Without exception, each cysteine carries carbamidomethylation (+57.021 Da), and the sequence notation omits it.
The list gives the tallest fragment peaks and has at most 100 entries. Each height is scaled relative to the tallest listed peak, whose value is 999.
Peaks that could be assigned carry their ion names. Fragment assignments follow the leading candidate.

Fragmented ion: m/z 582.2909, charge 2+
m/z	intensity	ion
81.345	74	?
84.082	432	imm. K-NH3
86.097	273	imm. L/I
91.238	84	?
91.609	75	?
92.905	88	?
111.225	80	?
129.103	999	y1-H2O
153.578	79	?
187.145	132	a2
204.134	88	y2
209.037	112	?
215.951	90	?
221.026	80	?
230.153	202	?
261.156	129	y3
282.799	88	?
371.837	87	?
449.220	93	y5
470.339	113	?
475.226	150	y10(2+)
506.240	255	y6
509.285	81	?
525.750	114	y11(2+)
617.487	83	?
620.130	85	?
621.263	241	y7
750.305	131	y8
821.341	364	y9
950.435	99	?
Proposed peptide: ITKAEDGGMGGK (99%)
Chemical formula: C47H82N14O18S; Precursor mass error: +1.7 ppm; Protein's organism: Candidatus Brocadia; Neutral mass: 1162.567 Da; Stretches of unproven order: G8-M9, G11-K12

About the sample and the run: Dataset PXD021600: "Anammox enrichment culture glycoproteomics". Organisms in this study: Candidatus Kuenenia stuttgartensis and Candidatus Brocadia sapporoensis. Bead-beating lysis, TCA precipitation, reduction/alkylation, trypsin digestion, HLB desalting, optional ZIC glycopeptide enrichment or in-gel digestion; nanoLC C18 on Q Exactive Plus, DDA top10 (MS2 17K or 140K resolution). Enzyme used for proteolysis: trypsin. The fragments were produced by HCD.